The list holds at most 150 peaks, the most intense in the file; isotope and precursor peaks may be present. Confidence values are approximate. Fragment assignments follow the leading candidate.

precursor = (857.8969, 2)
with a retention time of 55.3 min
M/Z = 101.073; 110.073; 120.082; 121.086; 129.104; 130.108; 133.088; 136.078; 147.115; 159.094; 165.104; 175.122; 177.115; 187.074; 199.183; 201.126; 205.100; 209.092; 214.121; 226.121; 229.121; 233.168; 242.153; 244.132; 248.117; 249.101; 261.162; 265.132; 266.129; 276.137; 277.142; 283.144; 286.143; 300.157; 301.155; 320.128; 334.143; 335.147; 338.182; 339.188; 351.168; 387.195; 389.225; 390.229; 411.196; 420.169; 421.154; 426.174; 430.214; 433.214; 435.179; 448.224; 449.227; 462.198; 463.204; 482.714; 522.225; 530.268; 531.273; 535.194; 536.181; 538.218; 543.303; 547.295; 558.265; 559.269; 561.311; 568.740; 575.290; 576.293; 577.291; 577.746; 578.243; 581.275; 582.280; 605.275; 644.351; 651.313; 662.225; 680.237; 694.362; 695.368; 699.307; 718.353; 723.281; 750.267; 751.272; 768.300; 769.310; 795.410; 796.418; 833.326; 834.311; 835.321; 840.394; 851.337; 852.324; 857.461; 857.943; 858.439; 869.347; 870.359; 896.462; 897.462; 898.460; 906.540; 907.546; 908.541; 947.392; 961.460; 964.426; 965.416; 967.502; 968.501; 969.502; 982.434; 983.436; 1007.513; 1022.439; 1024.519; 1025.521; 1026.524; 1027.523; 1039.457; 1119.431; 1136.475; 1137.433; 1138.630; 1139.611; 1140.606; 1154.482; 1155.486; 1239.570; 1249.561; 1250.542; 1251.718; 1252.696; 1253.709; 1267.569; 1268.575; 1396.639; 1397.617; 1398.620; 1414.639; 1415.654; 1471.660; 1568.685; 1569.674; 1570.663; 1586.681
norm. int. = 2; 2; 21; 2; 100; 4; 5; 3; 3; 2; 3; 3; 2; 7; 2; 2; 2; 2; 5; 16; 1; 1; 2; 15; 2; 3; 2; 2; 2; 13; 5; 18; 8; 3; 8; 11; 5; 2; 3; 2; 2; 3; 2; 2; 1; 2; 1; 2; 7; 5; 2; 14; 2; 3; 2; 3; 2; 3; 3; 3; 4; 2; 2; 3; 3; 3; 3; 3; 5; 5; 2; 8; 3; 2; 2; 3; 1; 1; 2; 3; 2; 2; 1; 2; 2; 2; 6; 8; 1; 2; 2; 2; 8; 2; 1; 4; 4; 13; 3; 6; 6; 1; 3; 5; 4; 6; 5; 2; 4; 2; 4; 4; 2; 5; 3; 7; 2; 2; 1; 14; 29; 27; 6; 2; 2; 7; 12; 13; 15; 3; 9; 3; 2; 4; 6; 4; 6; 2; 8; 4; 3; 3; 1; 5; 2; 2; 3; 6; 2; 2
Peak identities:
147.115  y1 +K
244.132  y2 +D[Dehydrated]
301.155  y3 +G
448.224  y4 +F
561.311  y5 +I
266.129  b2 +QH
768.300  b8
869.347  b9 +T
435.179  b9^2
982.434  b10 +L
1039.457  b11 +G
1154.482  b12 +D
577.746  b12^2
1267.569  b13 +I
1414.639  b14 +F
1471.660  b15 +G
1568.685  b16 +D[Dehydrated]
129.104  y1-H2O
226.121  y2-H2O
283.144  y3-H2O
430.214  y4-H2O
543.303  y5-H2O
248.117  b2-H2O
249.101  b2-NH3
420.169  b4-H2O
421.154  b4-NH3
535.194  b5-H2O
536.181  b5-NH3
680.237  b7-NH3
751.272  b8-NH3
851.337  b9-H2O
852.324  b9-NH3
426.174  b9-H2O^2
964.426  b10-H2O
965.416  b10-NH3
482.714  b10-H2O^2
1136.475  b12-H2O
568.740  b12-H2O^2
1249.561  b13-H2O
1250.542  b13-NH3
1396.639  b14-H2O
1397.617  b14-NH3
699.307  b14-NH3^2
101.073  a1
1239.570  a13
201.126  DI-CO internal
205.100  FG internal
229.121  DI internal
233.168  IF-CO internal
261.162  IF internal
286.143  LGD internal
433.214  GDIF internal
110.073  imm H
120.082  imm F
121.086  imm F+i
130.108  y1-H2O+i
449.227  y4+i
578.243  b12^2+i
769.310  b8+i
983.436  b10+i
1155.486  b12+i
1268.575  b13+i
1398.620  b14-NH3+i
1415.654  b14+i
Possible sequences: {"QHGDDSGATLGDIFGD[Dehydrated]K": "90%"}
Modified residues: dehydration on D16; Precursor error: +11.5 ppm; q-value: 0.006; Precursor neutral mass: 1713.779 Da

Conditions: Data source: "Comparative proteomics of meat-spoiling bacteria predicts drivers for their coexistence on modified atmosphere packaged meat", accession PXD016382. Sample conditions: material: bacterial cells; medium: meat simulation medium; time: exponential growth phase. Protease for the digest: trypsin. Which instrument and fragmentation? Q Exactive HF-X and HCD.